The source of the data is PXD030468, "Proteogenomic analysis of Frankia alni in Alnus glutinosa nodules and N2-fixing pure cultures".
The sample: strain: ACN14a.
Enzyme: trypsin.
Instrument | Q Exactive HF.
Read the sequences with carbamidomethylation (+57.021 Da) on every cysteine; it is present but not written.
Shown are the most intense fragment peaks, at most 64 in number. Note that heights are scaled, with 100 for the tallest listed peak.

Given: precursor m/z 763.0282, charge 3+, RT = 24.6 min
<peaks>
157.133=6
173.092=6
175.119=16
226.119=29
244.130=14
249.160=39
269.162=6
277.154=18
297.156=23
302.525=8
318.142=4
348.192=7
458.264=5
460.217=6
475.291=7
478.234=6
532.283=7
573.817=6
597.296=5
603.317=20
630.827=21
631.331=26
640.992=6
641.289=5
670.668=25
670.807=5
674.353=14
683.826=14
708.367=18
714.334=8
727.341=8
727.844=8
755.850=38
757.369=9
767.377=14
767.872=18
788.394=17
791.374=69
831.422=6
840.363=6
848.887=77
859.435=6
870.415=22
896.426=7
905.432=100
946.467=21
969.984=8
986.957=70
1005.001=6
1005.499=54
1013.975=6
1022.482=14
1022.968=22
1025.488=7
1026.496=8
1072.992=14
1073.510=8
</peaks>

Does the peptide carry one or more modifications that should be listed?
Nope.

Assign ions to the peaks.
175.119 = y1 +R | 870.415 = y7 | 683.826 = y12(2+) | 727.341 = y13(2+) +S | 755.850 = y14(2+) +G | 791.374 = y15(2+) +A | 848.887 = y16(2+) +D | 905.432 = y17(2+) +L | 986.957 = y18(2+) +Y | 1022.482 = y19(2+) +A | 1072.992 = y20(2+) +T | 244.130 = b3 +AAT | 478.234 = b5 +AY | 840.363 = y16-NH3(2+) | 896.426 = y17-H2O(2+) | 1013.975 = y19-NH3(2+) | 226.119 = b3-H2O | 297.156 = b4-H2O | 460.217 = b5-H2O | 173.092 = int(AT) | 249.160 = int(YL-CO) | 277.154 = int(YL) | 348.192 = int(AYL) | 727.844 = y13(2+) isotope

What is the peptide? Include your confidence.
AATAYLDAGSGPVQDSHEGERR
Certainty: confident, 99%

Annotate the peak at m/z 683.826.
m/z 683.826, ion y12(2+), the last 12 residues (GPVQDSHEGERR), charge 2+.

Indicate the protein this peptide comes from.
Oxidoreductase (FRAAL6601, Q0RBG2), residues 73 to 94.